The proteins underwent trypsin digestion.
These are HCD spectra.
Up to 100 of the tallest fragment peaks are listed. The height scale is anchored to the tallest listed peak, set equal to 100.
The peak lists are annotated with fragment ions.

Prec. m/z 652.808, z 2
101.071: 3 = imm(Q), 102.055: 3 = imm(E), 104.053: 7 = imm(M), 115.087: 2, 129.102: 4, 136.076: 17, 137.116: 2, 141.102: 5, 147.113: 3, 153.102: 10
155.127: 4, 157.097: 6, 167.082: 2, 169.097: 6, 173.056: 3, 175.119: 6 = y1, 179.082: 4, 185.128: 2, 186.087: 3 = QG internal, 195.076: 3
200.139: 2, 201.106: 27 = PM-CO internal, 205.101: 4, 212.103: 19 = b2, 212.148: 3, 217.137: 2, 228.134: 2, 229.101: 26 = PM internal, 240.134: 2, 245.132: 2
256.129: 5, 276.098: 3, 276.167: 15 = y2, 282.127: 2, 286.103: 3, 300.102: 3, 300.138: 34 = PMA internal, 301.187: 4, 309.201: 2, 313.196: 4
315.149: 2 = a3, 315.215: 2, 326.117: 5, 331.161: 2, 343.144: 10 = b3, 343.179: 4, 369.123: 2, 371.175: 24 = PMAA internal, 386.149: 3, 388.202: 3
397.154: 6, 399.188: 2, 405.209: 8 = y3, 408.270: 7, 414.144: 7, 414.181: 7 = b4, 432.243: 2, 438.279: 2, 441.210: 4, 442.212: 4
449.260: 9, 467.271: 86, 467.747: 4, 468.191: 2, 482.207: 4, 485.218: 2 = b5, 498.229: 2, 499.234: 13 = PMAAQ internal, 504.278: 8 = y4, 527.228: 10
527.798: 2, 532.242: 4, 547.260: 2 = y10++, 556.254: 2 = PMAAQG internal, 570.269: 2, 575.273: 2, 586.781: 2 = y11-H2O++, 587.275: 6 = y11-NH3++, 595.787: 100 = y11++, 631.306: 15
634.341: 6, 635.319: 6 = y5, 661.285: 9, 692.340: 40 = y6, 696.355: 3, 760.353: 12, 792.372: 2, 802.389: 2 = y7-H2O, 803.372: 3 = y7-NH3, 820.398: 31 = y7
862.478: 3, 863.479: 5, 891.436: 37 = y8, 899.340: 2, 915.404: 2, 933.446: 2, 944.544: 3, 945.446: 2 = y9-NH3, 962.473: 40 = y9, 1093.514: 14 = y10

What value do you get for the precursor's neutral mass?
It comes to 1303.601 Da, via (m/z − 1.00728) × 2.

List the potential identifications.
[Carbamyl]-APMAAQGMVETR
Posterior probability: 99%